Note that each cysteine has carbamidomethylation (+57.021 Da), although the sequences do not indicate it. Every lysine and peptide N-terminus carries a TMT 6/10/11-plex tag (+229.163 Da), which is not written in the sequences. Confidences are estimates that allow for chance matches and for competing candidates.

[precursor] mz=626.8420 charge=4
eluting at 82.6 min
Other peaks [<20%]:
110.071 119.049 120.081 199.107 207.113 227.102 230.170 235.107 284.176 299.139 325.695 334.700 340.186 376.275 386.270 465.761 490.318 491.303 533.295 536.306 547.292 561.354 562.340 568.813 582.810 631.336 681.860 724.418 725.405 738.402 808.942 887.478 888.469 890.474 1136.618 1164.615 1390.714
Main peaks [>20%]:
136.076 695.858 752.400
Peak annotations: 110.071 = immonium H; 120.081 = immonium F; 136.076 = immonium Y; 199.107 = internal PE-CO; 207.113 = internal YA-CO; 227.102 = internal PE; 230.170 = whole tag; 235.107 = internal YA; 340.186 = internal PEL; 376.275 = y(1); 386.270 = b(1); 465.761 = b(5)²⁺; 490.318 = y(2); 547.292 = b(6)²⁺; 561.354 = y(3); 582.810 = b(7)²⁺; 631.336 = b(8)²⁺; 695.858 = b(9)²⁺; 724.418 = y(4); 752.400 = b(10)²⁺; 808.942 = b(11)²⁺; 887.478 = y(5); 890.474 = b(12)²⁺; 1136.618 = a(7); 1164.615 = b(7); 1390.714 = b(9)
First choice: RHPYFYAPELLYYANK picked at isotope +1 (prob. 0.50) or RHPYFYAPELLYYAN(deam)K (prob. 0.40)
The extra dalton could be deamidation or an isotope peak.
Protein's organism: Bos taurus; Precursor neutral mass: 2503.339 Da (M+1 peak)

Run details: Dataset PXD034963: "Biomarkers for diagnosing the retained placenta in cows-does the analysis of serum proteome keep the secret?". The biological material was derived from Bos taurus. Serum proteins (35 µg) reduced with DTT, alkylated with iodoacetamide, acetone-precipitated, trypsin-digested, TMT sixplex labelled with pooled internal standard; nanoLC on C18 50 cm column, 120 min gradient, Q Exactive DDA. Recorded for this sample: material: serum; time: 12-24 h after calving; mixed groups: retained placenta and physiologic puerperium samples plus pooled internal standard. The protease here was trypsin. Which instrument? Q Exactive.